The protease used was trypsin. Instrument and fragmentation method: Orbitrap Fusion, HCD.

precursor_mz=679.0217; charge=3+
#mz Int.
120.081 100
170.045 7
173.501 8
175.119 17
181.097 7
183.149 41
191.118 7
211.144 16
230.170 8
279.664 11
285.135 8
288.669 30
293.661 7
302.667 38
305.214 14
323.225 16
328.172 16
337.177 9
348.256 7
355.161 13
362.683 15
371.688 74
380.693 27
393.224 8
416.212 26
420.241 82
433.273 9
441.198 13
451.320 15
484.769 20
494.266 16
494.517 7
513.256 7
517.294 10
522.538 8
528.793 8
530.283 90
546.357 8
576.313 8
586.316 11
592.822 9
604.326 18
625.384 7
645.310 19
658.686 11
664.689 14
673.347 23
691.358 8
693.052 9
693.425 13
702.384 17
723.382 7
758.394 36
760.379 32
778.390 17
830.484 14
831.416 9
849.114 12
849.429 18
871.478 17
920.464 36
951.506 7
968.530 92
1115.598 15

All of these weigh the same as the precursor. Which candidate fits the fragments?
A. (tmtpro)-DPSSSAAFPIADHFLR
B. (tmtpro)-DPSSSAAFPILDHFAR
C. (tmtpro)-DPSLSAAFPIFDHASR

B - (tmtpro)-DPSSSAAFPILDHFAR.

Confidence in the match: 99%
Peak identities: 120.081 F immonium, 968.530 y8, 530.283 y4, 420.241 b1, 183.149 int PI-CO, 758.394 y6, 920.464 b7, 760.379 b5-H2O, 673.347 p-NH3+++, 484.769 y8++, 645.310 y5, 849.429 b6, 604.326 b3, 175.119 y1, 778.390 b5, 871.478 y7, 211.144 int PI, 1115.598 y9, 305.214 tag ion, 586.316 b3-H2O, 517.294 b2, 831.416 b6-H2O, 576.313 int PILDH, 691.358 b4, 393.224 y3, 285.135 int HF, 723.382 int PILDHF, 513.256 y4-NH3, 951.506 y8-NH3